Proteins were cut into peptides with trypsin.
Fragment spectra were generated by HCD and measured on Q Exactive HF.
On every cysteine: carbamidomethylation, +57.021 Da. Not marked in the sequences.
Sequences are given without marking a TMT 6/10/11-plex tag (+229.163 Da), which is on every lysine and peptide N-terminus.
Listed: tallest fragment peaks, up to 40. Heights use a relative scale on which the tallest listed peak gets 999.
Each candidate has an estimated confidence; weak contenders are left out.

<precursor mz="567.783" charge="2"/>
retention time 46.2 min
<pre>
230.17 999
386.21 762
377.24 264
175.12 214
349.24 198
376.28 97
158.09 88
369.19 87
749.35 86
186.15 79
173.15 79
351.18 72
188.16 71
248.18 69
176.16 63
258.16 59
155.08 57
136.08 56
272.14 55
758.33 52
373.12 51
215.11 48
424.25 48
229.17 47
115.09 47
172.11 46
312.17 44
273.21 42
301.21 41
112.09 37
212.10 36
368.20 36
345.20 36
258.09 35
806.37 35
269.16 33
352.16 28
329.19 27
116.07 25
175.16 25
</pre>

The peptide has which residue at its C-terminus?
R (arginine).

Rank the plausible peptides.
1) FPCDGPGR (confidence 0.98)

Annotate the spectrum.
112.09: imm R-NH3; 155.08: internal-GP; 158.09: y1-NH3; 175.12: y1; 212.10: internal-GPG; 215.11: y2-NH3; 230.17: intact tag; 258.09: internal-PC; 312.17: y3-NH3; 329.19: y3; 349.24: a1; 368.20: y4-H2O; 369.19: y4-NH3; 373.12: internal-PCD; 377.24: b1; 386.21: y4; 749.35: b4; 758.33: y7; 806.37: b5

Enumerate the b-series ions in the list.
b1, b4 and b5.

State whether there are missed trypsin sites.
Missed cleavages: none.

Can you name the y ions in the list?
y1, y3, y4 and y7.

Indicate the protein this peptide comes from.
Photosystem I P700 chlorophyll a apoprotein A2 (psaB, Q4G3F5), residues 557 to 564 (shared; other genes: 2).